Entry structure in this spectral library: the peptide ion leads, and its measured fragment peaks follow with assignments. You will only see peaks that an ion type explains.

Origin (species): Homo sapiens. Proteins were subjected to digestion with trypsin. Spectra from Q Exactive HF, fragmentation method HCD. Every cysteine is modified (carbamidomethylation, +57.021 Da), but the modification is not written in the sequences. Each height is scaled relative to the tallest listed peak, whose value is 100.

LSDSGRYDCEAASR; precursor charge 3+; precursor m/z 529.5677
102.055	19	imm(E)
136.076	9	imm(Y)
173.129	20	a(2)
175.119	40	y(1)
201.124	14	b(2)
262.149	7	y(2)
404.224	8	y(4)
592.762	8	y(10)++
636.276	59	y(11)++
693.302	9	y(6)
693.790	64	y(12)++
728.302	10	y(13)-H2O++
737.305	100	y(13)++
How sure: 0.99